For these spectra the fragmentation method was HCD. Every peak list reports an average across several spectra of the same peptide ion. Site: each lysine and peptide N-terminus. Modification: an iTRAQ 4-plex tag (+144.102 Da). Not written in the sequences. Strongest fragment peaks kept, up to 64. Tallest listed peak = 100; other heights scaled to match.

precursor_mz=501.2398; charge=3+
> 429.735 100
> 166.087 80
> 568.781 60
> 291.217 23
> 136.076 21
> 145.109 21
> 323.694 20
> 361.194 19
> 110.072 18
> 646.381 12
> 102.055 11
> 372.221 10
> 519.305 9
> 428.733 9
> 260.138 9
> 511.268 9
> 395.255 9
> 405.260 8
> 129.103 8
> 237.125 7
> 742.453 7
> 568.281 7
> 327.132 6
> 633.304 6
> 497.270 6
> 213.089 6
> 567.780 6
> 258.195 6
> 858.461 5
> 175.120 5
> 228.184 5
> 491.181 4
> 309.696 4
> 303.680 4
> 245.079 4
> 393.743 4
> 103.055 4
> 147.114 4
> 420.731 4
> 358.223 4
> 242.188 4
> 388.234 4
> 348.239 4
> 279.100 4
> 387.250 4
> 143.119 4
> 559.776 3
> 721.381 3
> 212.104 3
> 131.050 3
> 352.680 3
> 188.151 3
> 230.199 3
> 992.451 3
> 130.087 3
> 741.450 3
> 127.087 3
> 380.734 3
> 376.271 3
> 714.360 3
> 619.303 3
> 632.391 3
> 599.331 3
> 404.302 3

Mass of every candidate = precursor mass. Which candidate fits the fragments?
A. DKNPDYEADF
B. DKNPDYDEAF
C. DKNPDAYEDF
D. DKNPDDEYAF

B fits best.

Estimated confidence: confident, 99%
Peak labels: 102.06: imm. E, 136.08: imm. Y, 145.11: tag ion, 166.09: y1, 212.10: internal NP, 213.09: internal PD, 237.13: y2, 245.08: internal DE, 260.14: b1, 279.10: internal DY, 323.69: b3 2+, 327.13: internal NPD, 372.22: b4 2+, 387.25: internal KN, 420.73: b5-H2O 2+, 429.74: b5 2+, 491.18: internal PDYD, 511.27: b6 2+, 559.78: b7-H2O 2+, 568.78: b7 2+, 599.33: internal KNPD, 633.30: b8 2+, 646.38: b3, 858.46: b5